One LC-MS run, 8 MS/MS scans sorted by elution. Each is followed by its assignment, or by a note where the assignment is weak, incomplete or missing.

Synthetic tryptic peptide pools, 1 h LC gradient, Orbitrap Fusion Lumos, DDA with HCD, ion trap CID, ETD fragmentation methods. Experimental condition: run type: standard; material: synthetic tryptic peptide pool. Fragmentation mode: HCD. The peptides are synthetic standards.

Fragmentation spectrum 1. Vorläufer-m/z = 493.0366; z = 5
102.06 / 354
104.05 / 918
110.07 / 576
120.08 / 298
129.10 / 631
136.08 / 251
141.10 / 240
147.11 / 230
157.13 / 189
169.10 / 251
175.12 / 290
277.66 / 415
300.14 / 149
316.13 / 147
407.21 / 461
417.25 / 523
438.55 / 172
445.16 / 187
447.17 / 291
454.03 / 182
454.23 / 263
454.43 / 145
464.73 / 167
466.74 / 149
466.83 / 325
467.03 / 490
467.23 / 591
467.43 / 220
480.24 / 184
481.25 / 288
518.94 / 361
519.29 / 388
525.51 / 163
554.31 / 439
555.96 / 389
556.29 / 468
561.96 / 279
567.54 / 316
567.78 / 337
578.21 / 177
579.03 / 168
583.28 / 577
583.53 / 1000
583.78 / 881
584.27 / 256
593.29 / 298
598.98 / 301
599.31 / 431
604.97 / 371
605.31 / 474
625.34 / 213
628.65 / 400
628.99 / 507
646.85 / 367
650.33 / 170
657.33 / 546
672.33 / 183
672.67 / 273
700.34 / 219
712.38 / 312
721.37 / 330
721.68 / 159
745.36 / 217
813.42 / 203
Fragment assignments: 102.06 -> imm. E, 104.05 -> imm. M, 110.07 -> imm. H, 175.12 -> y1, 277.66 -> y4²⁺, 300.14 -> int PAM, 316.13 -> b3, 407.21 -> y7²⁺, 417.25 -> y3, 438.55 -> y11³⁺, 447.17 -> b4, 464.73 -> y8²⁺, 480.24 -> p-CH4SO⁵⁺, 481.25 -> y12³⁺, 518.94 -> y13³⁺, 519.29 -> y13³⁺ 13C, 554.31 -> y4, 561.96 -> y14³⁺, 578.21 -> b5, 584.27 -> y10-H2O²⁺, 604.97 -> y15³⁺, 605.31 -> y15³⁺ 13C, 625.34 -> y5, 628.65 -> y16³⁺, 628.99 -> y16³⁺ 13C, 657.33 -> y11²⁺, 672.33 -> y17³⁺, 672.67 -> y17³⁺ 13C, 712.38 -> y6, 721.37 -> y12²⁺, 813.42 -> y7
Rank 1: M[Oxidation]PAMMAEELKKEQDTSAHLER
Match confidence: 60%
Alternative assignments: MPAM[Oxidation]MAEELKKEQDTSAHLER (25%); MPAMM[Oxidation]AEELKKEQDTSAHLER (15%)
Too few site-determining ions to place the modification firmly.

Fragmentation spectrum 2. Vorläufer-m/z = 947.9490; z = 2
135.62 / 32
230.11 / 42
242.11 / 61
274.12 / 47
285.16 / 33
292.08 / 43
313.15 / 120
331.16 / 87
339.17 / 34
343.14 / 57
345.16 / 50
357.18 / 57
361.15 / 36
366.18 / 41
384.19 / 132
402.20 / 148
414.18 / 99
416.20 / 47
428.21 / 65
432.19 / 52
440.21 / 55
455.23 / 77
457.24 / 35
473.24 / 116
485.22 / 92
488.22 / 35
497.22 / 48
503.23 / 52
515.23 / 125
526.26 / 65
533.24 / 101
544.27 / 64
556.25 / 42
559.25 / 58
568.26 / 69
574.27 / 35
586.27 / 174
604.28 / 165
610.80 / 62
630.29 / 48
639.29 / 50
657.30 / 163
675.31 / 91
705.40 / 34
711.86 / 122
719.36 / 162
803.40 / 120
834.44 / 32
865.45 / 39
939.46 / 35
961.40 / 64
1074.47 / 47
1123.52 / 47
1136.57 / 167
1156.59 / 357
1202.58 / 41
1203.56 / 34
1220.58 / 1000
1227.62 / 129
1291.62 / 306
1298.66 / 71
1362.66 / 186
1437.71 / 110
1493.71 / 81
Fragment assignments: 230.11 -> int SAA, 242.11 -> b3-H2O, 274.12 -> int AAM, 313.15 -> b4-H2O, 331.16 -> b4, 345.16 -> int AAMA, 361.15 -> int SAAM, 384.19 -> b5-H2O, 402.20 -> b5, 515.23 -> b6-H2O, 533.24 -> b6, 586.27 -> b7-H2O, 604.28 -> b7, 610.80 -> y11²⁺, 657.30 -> b8-H2O, 675.31 -> b8, 705.40 -> y6, 834.44 -> y7, 1123.52 -> y10, 1156.59 -> y11-CH4SO, 1202.58 -> y11-H2O, 1203.56 -> y11-NH3, 1220.58 -> y11, 1227.62 -> y12-CH4SO, 1291.62 -> y12, 1298.66 -> y13-CH4SO, 1362.66 -> y13, 1493.71 -> y14
Rank 1: ATSAAMAAPSSDEAM[Oxidation]NLIK
Match confidence: 90%
Precursor mass error: +1.2 ppm

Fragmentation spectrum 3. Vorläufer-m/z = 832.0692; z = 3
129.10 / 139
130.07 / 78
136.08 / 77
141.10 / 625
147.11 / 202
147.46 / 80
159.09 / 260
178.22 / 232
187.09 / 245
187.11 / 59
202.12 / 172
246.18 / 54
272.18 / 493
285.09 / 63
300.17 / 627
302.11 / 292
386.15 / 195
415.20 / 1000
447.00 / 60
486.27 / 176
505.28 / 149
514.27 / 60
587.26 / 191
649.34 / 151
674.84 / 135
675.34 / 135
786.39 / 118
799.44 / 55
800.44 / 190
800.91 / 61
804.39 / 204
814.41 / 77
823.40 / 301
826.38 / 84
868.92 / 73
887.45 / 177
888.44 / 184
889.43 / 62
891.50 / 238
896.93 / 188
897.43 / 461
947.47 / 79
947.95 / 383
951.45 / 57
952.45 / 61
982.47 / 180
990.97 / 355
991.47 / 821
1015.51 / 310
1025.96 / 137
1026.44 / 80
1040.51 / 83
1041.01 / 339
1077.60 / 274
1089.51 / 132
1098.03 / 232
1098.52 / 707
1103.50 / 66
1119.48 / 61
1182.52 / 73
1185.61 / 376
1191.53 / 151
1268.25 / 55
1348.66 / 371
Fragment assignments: 129.10 -> y1-H2O, 136.08 -> imm. Y, 147.11 -> y1, 159.09 -> imm. W, 187.11 -> int VS, 246.18 -> y2, 272.18 -> a2, 300.17 -> b2, 302.11 -> int WD, 415.20 -> b3, 486.27 -> a4, 514.27 -> b4, 649.34 -> y6, 674.84 -> y12²⁺, 675.34 -> y12²⁺ 13C, 786.39 -> y7, 804.39 -> y14²⁺, 826.38 -> p-NH3³⁺, 887.45 -> b8, 888.44 -> b8 13C, 889.43 -> b8 13C2, 896.93 -> y16²⁺, 947.47 -> y17²⁺, 982.47 -> y18-NH3²⁺, 990.97 -> y18²⁺, 991.47 -> y18²⁺ 13C, 1015.51 -> y9, 1040.51 -> y19²⁺, 1089.51 -> b19²⁺, 1098.03 -> y20²⁺, 1182.52 -> y21-NH3²⁺, 1185.61 -> y11, 1348.66 -> y12
Rank 1: LWDVSTGQC[Carbamidomethyl]VYGIQTHTC[Carbamidomethyl]AAVK
Match confidence: 99%
Precursor mass error: +3.1 ppm

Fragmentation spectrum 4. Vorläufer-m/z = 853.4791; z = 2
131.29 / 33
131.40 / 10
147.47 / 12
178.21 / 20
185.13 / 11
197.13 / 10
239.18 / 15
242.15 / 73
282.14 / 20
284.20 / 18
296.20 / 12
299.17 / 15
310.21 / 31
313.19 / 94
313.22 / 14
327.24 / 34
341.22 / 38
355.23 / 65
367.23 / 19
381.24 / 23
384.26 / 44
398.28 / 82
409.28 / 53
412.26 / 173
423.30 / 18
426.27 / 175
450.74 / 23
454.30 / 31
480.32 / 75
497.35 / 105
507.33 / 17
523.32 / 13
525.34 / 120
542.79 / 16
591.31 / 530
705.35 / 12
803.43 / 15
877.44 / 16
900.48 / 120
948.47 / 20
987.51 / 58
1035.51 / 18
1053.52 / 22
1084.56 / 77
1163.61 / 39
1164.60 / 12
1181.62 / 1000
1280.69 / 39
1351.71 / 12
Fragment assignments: 185.13 -> b2, 197.13 -> int VP, 242.15 -> b3, 282.14 -> int PPS, 284.20 -> int LGL, 327.24 -> a4, 341.22 -> int GLAV, 355.23 -> b4, 381.24 -> int LAVP, 398.28 -> a5, 426.27 -> b5, 450.74 -> y10²⁺, 497.35 -> a6, 507.33 -> b6-H2O, 525.34 -> b6, 542.79 -> y12²⁺, 591.31 -> y13²⁺, 803.43 -> y9, 900.48 -> y10, 987.51 -> y11, 1084.56 -> y12, 1163.61 -> y13-H2O, 1164.60 -> y13-H2O 13C, 1181.62 -> y13, 1280.69 -> y14, 1351.71 -> y15
Rank 1: ALGLAVPPSPPSAATAASK
Match confidence: 99%
Precursor mass error: +1.5 ppm

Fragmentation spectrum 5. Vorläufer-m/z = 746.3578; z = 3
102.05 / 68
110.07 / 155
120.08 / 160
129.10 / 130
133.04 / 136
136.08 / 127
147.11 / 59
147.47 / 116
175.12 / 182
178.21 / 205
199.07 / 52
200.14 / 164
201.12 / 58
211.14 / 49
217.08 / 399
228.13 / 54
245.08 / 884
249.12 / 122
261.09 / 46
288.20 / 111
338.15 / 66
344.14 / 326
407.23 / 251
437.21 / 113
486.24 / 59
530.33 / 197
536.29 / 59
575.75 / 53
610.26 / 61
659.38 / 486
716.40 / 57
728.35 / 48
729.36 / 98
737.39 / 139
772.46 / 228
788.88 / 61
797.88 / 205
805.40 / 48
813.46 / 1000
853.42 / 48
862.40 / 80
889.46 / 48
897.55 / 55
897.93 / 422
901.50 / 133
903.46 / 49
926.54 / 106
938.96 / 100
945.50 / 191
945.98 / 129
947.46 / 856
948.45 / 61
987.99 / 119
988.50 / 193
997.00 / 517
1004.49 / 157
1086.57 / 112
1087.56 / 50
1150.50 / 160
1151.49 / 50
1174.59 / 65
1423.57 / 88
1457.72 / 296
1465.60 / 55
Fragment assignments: 102.05 -> imm. E, 110.07 -> imm. H, 175.12 -> y1, 217.08 -> a2, 245.08 -> b2, 288.20 -> y2, 338.15 -> int AEH, 344.14 -> b3, 437.21 -> int VAEH, 530.33 -> y4, 575.75 -> b11²⁺, 659.38 -> y5, 729.36 -> y13²⁺, 772.46 -> y6, 788.88 -> y14-H2O²⁺, 797.88 -> y14²⁺, 853.42 -> y15-H2O²⁺, 862.40 -> y15²⁺, 897.93 -> y16²⁺, 901.50 -> y7, 938.96 -> y17-NH3²⁺, 947.46 -> y17²⁺, 987.99 -> y18-H2O²⁺, 988.50 -> y18-NH3²⁺, 997.00 -> y18²⁺, 1087.56 -> y9, 1150.50 -> b11, 1151.49 -> b11 13C, 1174.59 -> y10, 1457.72 -> y13, 1465.60 -> b14
Rank 1: DEVVAEHPDASGEEIEELLR
Match confidence: 99%
Precursor mass error: +0.9 ppm

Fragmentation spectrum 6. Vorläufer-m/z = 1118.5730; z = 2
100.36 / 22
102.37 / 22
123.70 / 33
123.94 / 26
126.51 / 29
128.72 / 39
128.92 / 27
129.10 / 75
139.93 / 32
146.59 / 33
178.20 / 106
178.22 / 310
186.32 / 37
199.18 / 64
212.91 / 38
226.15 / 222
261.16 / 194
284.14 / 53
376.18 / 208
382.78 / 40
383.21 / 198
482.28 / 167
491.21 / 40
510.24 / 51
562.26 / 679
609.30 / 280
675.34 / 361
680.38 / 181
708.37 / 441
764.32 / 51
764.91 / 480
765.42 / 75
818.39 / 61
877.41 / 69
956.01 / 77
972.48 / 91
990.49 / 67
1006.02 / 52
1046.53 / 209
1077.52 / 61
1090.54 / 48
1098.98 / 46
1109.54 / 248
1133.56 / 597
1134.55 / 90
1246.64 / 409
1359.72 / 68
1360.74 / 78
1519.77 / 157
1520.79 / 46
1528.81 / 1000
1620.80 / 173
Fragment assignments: 129.10 -> y1-H2O, 199.18 -> a2, 261.16 -> y2, 376.18 -> y3, 562.26 -> y4, 675.34 -> y5, 680.38 -> y12²⁺, 877.41 -> b9, 972.48 -> b10-H2O, 990.49 -> b10, 1046.53 -> y9, 1109.54 -> p-H2O²⁺, 1133.56 -> y10, 1134.55 -> y10 13C, 1246.64 -> y11, 1359.72 -> y12, 1360.74 -> y12 13C, 1519.77 -> y13, 1520.79 -> y13 13C, 1620.80 -> y14
Rank 1: LIGSSSATC[Carbamidomethyl]IISGNTVIWDNK
Match confidence: 99%
Precursor mass error: +4.9 ppm

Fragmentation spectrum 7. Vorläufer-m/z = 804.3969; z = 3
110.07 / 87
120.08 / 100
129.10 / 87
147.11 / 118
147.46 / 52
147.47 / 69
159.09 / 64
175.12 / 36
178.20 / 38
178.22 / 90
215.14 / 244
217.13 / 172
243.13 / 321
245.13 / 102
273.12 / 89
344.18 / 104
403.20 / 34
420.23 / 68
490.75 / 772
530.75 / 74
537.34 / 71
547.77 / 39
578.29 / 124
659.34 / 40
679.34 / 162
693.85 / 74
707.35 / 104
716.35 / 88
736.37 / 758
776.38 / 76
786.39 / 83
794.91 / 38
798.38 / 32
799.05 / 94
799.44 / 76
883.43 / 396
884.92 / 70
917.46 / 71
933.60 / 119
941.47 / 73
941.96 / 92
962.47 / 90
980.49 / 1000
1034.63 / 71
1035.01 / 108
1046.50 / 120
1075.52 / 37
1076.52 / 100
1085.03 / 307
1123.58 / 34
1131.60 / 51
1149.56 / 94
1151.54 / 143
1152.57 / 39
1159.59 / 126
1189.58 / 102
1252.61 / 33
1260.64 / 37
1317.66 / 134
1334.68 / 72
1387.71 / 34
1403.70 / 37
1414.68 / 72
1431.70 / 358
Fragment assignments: 120.08 -> imm. F, 129.10 -> y1-H2O, 147.11 -> y1, 159.09 -> imm. W, 215.14 -> a2, 217.13 -> int PF-CO, 243.13 -> b2, 245.13 -> int PF, 273.12 -> int TGN, 344.18 -> b3, 403.20 -> y3-NH3, 420.23 -> y3, 490.75 -> y9²⁺, 547.77 -> y10²⁺, 578.29 -> y5, 659.34 -> b11²⁺, 679.34 -> y6, 707.35 -> b12-H2O²⁺, 716.35 -> b12²⁺, 736.37 -> y7, 798.38 -> p-H2O³⁺, 799.44 -> b6, 883.43 -> y8, 884.92 -> y16²⁺, 917.46 -> b16²⁺, 941.47 -> y17²⁺, 941.96 -> y17²⁺ 13C, 962.47 -> y9-H2O, 980.49 -> y9, 1046.50 -> b8, 1076.52 -> b19²⁺, 1085.03 -> y19²⁺, 1131.60 -> a9, 1149.56 -> y20²⁺, 1151.54 -> y11, 1159.59 -> b9, 1252.61 -> y12, 1260.64 -> b10, 1317.66 -> b11, 1403.70 -> a12, 1414.68 -> b12-NH3, 1431.70 -> b12
Rank 1: LETWLRSC[Carbamidomethyl]LTGNPFGTSAC[Carbamidomethyl]LK
Match confidence: 90%
Precursor mass error: -3.5 ppm

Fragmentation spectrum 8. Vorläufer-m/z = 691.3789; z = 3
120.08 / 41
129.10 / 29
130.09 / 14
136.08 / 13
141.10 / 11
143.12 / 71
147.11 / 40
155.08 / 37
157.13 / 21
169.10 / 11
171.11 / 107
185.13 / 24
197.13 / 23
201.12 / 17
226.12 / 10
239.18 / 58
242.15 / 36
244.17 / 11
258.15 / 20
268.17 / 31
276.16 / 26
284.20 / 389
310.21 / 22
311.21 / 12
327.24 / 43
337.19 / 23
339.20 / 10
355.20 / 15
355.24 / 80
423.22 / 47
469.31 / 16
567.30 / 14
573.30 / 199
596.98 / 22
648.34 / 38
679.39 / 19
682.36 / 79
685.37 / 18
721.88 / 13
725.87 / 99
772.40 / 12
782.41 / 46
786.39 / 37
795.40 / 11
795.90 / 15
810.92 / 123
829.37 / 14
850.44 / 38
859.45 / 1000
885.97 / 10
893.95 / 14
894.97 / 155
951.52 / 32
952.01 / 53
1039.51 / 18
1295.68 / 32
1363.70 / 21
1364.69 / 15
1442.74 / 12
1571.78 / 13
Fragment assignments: 129.10 -> y1-H2O, 130.09 -> y1-NH3, 147.11 -> y1, 157.13 -> int AI-CO, 169.10 -> b4-NH3²⁺, 185.13 -> int AI, 201.12 -> int IS, 795.90 -> y14²⁺, 810.92 -> b15²⁺, 850.44 -> b16-H2O²⁺, 859.45 -> b16²⁺, 885.97 -> b17-H2O²⁺, 894.97 -> b17²⁺
Rank 1: GAKPKLMSAISKTFC[Carbamidomethyl]PAHK
Match confidence: 90%
Precursor mass error: +3.8 ppm